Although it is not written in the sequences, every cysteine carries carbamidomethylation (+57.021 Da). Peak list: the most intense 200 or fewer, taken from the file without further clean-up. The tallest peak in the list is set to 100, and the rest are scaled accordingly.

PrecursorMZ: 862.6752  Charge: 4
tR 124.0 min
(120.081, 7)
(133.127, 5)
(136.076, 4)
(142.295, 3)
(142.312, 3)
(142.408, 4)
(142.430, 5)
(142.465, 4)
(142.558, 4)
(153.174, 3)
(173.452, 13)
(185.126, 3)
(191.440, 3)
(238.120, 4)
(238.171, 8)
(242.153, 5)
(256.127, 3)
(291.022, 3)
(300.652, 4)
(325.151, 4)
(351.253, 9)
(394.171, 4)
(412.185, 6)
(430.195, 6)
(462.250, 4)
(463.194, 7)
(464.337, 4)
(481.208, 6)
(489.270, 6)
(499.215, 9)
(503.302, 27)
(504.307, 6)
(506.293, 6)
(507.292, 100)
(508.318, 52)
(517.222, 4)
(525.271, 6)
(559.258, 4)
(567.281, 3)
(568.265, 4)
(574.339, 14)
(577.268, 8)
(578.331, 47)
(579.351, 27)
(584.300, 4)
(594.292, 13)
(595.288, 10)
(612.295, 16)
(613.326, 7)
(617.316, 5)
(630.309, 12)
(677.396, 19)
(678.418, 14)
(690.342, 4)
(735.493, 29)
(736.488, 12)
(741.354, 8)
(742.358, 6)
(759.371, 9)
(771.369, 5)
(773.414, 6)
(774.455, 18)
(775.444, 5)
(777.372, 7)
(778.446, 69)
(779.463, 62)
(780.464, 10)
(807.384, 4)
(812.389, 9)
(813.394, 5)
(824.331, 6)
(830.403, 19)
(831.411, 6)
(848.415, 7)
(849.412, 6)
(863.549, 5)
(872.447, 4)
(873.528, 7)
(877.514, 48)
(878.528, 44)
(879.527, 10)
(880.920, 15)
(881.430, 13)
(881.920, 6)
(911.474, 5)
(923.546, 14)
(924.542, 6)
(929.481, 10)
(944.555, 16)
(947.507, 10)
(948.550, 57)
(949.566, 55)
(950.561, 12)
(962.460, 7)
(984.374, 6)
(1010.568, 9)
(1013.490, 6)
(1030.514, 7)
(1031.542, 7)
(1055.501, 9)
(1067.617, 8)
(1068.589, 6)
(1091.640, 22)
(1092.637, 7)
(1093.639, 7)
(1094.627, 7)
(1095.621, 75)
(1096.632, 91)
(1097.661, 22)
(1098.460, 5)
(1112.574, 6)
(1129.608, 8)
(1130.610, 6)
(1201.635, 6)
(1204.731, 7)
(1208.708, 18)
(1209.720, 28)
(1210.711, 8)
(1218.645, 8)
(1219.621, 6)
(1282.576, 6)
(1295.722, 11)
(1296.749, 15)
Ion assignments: 120.081 [imm. F]; 133.127 [y1-H2O]; 238.171 [y2]; 351.253 [y3]; 462.250 [b4]; 464.337 [y4]; 735.493 [y7]; 824.331 [b7]; 923.546 [y9]; 924.542 [y9 iso1]; 984.374 [b8]; 1010.568 [y10]; 1067.617 [y11]; 1282.576 [b25-H2O++]
ID: K(+4.03)EAESCDCLQGFQLTHSLGGGTGSGMGTLLISK(+4.03), 50% or K(+4.03)EAESCDCLQGFQLTHSLGGGTGSGMGTLLLSK(+4.03), 15% or anything else, 35%
Leucine and isoleucine cannot be told apart here.

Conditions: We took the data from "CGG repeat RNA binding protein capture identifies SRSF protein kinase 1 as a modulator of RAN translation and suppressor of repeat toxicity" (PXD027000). The sample analysed here came from Homo sapiens. Sample details: strain: HEK293T; material: cells; extract: FLAG pull-down of PP7-tagged RNA. Proteins were subjected to digestion with trypsin. Data were collected with HCD fragmentation on Orbitrap Fusion.